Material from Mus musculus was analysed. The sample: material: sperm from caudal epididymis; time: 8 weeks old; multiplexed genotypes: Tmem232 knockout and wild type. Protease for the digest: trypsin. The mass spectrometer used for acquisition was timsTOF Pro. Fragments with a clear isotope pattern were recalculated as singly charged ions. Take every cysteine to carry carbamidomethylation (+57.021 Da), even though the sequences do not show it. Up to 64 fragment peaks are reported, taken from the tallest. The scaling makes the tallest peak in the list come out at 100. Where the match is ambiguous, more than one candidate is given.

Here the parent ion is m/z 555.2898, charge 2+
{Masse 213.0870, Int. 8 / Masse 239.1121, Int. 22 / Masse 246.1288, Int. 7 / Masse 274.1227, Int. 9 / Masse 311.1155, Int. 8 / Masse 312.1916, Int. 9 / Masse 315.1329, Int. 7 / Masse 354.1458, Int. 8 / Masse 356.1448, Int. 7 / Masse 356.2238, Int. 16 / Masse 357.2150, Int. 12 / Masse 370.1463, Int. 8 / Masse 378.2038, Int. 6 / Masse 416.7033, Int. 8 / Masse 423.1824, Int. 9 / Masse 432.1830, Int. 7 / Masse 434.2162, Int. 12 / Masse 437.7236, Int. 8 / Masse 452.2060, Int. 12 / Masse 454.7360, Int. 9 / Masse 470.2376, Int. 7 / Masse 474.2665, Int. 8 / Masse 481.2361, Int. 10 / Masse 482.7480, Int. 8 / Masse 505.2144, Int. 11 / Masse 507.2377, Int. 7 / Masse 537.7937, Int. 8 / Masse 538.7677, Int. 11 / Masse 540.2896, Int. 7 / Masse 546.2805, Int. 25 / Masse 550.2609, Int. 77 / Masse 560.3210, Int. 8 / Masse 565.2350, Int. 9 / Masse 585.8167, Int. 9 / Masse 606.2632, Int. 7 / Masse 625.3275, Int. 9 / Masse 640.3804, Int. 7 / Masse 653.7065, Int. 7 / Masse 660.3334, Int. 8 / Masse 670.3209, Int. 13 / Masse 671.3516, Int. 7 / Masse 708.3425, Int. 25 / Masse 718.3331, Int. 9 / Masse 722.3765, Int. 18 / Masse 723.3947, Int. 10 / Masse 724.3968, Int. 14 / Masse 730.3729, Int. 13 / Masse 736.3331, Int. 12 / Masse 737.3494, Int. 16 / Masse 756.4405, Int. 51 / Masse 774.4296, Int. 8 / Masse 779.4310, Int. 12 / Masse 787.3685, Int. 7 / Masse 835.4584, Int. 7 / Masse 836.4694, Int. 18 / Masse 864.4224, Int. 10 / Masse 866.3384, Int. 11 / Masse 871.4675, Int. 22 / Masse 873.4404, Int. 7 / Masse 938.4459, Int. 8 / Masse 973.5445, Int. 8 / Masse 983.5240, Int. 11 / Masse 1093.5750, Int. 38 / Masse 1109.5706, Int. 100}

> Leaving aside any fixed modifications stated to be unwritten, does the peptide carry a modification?
Modifications to report: none.

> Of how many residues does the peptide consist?
Residue count: 9.

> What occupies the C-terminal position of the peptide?
Residue: lysine (K).

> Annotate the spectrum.
1109.5706 (parent); 550.2609 (b5); 756.4405 (y6); 546.2805 (parent-H2O^2); 708.3425 (a6); 871.4675 (y7); 239.1121 (b2); 736.3331 (b6); 357.2150 (y3-NH3); 718.3331 (b6-H2O); 354.1458 (b3); 560.3210 (y4)

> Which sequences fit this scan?
HTDPVWQVK (95%)

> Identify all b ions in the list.
b2, b3, b5 and b6.